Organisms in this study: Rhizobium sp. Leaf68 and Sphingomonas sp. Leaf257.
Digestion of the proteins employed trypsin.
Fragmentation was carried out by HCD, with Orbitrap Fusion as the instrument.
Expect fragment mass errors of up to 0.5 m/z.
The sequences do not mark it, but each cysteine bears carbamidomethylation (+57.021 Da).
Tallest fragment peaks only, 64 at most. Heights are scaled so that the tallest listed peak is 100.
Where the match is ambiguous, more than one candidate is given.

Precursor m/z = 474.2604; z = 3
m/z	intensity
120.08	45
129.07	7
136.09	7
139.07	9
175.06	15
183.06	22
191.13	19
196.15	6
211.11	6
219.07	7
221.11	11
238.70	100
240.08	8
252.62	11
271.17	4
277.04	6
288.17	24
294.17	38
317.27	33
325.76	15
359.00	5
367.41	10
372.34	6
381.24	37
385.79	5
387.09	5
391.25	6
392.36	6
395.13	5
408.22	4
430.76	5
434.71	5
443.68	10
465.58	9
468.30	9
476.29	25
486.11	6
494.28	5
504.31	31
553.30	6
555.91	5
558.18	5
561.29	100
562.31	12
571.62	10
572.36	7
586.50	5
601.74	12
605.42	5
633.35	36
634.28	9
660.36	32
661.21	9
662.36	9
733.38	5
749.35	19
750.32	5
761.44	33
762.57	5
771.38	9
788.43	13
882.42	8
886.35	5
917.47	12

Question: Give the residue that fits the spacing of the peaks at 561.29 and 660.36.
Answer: That is a gap of 99.07, so it matches valine (V) (residue mass 99.07).

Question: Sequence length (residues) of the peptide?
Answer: Residue count: 12.

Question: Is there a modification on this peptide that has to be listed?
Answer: Modifications to report: none.

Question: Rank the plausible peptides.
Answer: {"RHPIEQVGSELR": "99%"}

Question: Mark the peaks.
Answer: y1 (175.06); y2 (288.17); y5 (561.29); y6 (660.36); y7 (788.43); b2 (294.17); b3 (391.25); b3^2 (196.15); b5 (633.35); b5^2 (317.27); b6 (761.44); b6^2 (381.24); b7^2 (430.76); y2-17 (271.17); y7-17 (771.38); a1 (129.07); a4 (476.29); b4^2 or y4^2 (252.62); y4 or b4 (504.31); y8 or b8 (917.47); precursor-18^3 (468.30); y5 isotope (562.31); b5 isotope (634.28); y6 isotope (661.21); b6 isotope (762.57)